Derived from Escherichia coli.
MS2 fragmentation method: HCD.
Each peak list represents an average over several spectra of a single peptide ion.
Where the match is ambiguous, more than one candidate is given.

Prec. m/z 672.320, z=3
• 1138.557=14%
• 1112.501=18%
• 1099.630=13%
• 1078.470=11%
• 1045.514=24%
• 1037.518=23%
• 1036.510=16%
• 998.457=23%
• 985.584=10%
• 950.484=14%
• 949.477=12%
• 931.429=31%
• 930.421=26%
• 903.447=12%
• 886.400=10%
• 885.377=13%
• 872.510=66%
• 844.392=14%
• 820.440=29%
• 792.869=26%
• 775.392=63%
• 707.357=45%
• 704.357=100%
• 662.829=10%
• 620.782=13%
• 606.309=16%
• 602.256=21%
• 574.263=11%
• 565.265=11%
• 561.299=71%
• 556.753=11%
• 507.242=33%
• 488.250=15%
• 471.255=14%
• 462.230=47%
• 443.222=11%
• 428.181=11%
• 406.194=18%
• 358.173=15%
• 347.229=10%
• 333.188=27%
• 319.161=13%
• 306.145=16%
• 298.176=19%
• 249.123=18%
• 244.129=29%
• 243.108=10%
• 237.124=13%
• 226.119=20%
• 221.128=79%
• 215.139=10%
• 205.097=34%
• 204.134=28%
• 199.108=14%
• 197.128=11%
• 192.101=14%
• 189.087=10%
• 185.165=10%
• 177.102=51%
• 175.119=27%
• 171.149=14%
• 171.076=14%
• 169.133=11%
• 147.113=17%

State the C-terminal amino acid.
R, arginine.

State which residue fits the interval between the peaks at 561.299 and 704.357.
The difference is 143.058, which corresponds to glutamate (E) with methylation, residue mass 143.058.

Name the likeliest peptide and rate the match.
* TFDTHPEGLNQAE(+14.02)VESAR (almost certain)

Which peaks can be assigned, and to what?
mz,ion
175.119,y1
221.128,a2
243.108,NQ internal
249.123,b2
333.188,y3
443.222,y8-H2O^2
462.230,y4
556.753,b10^2
561.299,y5
574.263,a5
602.256,b5
620.782,b11^2
704.357,y6
707.357,y13^2
775.392,y7
885.377,b8
903.447,y8
998.457,b9
1112.501,b10

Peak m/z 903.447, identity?
That's y8 at m/z 903.447, in other words the last 8 residues (QAEVESAR), charge 1+.